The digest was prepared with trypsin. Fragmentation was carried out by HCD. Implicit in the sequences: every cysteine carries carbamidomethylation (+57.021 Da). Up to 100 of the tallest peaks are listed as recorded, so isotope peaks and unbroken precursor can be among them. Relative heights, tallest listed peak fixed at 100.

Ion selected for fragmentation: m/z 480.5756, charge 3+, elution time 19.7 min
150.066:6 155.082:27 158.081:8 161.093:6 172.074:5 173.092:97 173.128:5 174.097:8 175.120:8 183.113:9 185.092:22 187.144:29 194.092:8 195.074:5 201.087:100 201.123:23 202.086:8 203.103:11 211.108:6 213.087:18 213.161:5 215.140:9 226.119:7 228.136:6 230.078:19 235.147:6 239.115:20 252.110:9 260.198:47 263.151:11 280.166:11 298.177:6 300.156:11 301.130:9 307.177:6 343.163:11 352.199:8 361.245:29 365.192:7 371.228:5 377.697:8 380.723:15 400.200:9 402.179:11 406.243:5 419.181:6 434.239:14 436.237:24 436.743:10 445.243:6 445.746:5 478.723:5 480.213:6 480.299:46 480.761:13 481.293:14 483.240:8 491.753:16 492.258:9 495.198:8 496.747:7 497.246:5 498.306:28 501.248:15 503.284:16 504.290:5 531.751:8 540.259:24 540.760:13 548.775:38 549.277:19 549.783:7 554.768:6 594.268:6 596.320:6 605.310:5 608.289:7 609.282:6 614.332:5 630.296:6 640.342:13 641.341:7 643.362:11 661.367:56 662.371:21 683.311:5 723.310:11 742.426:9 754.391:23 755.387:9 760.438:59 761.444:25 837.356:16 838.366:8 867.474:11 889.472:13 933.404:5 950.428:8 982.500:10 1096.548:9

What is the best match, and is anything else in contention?
ETINDLNHNEIK 99%

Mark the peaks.
a2 203.103
b2-H2O 213.087
y2 260.198
internal IND 343.163
internal LNH 365.192
y3-H2O 371.228
y6++ 377.697
y7++ 434.239
y8-NH3++ 483.240
y8++ 491.753
y8++ isotope 492.258
internal NHNE 495.198
y4 503.284
y4 isotope 504.290
y9-NH3++ 540.259
y9-NH3++ isotope 540.760
y9++ 548.775
y9++ isotope 549.277
y9++ 2nd isotope 549.783
y5 640.342
y5 isotope 641.341
y6 754.391
y7 867.474
y8 982.500
y9 1096.548

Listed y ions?
y2, y4, y5, y6, y7, y8 and y9.